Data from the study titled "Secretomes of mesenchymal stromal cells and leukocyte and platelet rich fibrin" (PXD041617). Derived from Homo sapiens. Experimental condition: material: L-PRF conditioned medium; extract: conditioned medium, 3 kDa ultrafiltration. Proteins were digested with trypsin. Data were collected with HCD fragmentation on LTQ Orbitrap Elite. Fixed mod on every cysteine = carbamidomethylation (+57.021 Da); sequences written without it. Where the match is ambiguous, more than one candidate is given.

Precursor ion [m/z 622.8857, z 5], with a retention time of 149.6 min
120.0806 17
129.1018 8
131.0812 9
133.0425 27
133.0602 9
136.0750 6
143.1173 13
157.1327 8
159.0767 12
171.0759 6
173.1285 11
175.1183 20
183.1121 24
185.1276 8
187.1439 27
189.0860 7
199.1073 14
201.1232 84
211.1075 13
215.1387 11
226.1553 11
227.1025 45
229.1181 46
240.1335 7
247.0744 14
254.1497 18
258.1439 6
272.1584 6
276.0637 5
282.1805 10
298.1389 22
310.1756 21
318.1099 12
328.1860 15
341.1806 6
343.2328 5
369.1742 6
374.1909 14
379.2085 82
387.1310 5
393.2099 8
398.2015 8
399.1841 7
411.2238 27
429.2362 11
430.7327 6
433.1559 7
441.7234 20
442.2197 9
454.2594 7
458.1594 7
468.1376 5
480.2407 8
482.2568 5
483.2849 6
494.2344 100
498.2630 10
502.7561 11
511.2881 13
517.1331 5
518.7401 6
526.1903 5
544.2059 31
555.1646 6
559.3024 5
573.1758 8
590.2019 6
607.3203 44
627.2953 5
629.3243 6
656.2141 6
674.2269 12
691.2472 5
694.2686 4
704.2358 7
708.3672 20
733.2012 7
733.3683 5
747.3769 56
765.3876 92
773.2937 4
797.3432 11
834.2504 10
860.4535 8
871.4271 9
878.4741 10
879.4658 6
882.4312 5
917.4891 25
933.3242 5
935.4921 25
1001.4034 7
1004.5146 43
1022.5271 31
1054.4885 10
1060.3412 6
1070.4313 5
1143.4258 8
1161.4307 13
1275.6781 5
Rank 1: EVVTSEDGSDCPEAMDLGTLS[Dehydrated]GIGTLDGFR
Confidence: doubtful, 25%
Other possibilities: EVVTS[Dehydrated]EDGSDCPEAMDLGTLSGIGTLDGFR [doubtful, 15%]; EVVT[Dehydrated]SEDGSDCPEAMDLGTLSGIGTLDGFR [doubtful, 10%]; EVVTSEDGSD[Dehydrated]CPEAMDLGTLSGIGTLDGFR [doubtful, 10%]
The fragments leave the site open.
Observed mass: 3109.392 Da
Annotated peaks (best match):
ion	m/z
F immonium	120.0806
internal GT-CO	131.0812
C(cam) immonium	133.0425
internal GT	159.0767
internal TS-H2O	171.0759
y1	175.1183
internal LS[Dehydrated]	183.1121
internal TL-CO	187.1439
internal TS	189.0860
internal PE-CO	199.1073
a2	201.1232
b2-H2O	211.1075
internal TL	215.1387
internal PE	227.1025
b2	229.1181
internal LS[Dehydrated]G	240.1335
internal MD	247.0744
internal LGT-H2O	254.1497
internal LGT	272.1584
internal DC	276.0637
internal PEA	298.1389
b3-H2O	310.1756
internal AMD	318.1099
b3	328.1860
internal GTLS[Dehydrated]	341.1806
y7-H2O++	374.1909
y3	379.2085
internal CPE	387.1310
b4-H2O	411.2238
b4	429.2362
y8-H2O++	430.7327
internal TSED	433.1559
y4	494.2344
y10++	502.7561
internal PEAMD	544.2059
y11++	559.3024
y5	607.3203
b6-H2O	627.2953
y6	708.3672
y7-H2O	747.3769
y7	765.3876
y8-H2O	860.4535
y8	878.4741
y9-H2O	917.4891
y9	935.4921
b10-H2O	1001.4034
y10	1004.5146
b11-H2O	1161.4307
y13	1275.6781